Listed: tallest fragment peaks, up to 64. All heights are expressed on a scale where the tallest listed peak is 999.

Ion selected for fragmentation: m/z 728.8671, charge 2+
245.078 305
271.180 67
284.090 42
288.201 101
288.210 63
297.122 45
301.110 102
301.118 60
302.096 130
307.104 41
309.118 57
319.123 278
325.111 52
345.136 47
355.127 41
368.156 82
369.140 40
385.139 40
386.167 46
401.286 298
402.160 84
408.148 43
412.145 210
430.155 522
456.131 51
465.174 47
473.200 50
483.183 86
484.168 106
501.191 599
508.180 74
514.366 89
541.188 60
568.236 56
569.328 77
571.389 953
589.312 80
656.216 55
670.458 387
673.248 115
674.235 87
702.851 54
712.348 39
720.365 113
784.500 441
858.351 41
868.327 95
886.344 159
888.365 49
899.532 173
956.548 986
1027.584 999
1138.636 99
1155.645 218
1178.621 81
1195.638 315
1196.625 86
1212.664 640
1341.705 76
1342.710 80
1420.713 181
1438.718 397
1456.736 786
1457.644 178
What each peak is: 288.201 (y2 +LR), 401.286 (y3 +L), 514.366 (y4 +L), 571.389 (y5 +G), 670.458 (y6 +V), 784.500 (y7 +N), 899.532 (y8 +D), 956.548 (y9 +G), 1027.584 (y10 +A), 1155.645 (y11 +Q), 1212.664 (y12 +G), 1341.705 (y13 +E), 245.078 (b2 +DE), 302.096 (b3 +G), 430.155 (b4 +Q), 501.191 (b5 +A), 886.344 (b9), 1195.638 (y12-NH3), 284.090 (b3-H2O), 412.145 (b4-H2O), 483.183 (b5-H2O), 484.168 (b5-NH3), 541.188 (b6-NH3), 656.216 (b7-NH3), 402.160 (a4), 473.200 (a5), 858.351 (a9), 1456.736 (prec), 386.167 (int EGQA), 1342.710 (y13 13C)
Top hit: DEGQAGDNVGLLLR
Estimated confidence: very high
Competing matches: none in contention
Modified residues: none
Elemental formula: C60H101N19O23
Monoisotopic mass: 1455.7318 Da
Mass error: -8.3 ppm
Bonds covered: 12 of 13
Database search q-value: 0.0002
From protein: Elongation factor Tu (tuf, B2UQY9)
Termini: one end was not made by the enzyme
Order taken from the database: L13-R14

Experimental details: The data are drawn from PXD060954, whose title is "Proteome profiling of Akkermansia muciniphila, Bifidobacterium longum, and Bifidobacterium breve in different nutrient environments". Taxonomy: Akkermansia muciniphila ATCC BAA-835. Conditions of this sample: strain: ATCC BAA-835; treatment: monoculture; medium: BHI base medium; material: cell pellet; time: 24 h. Proteins were cut into peptides with trypsin. Acquired on timsTOF Pro.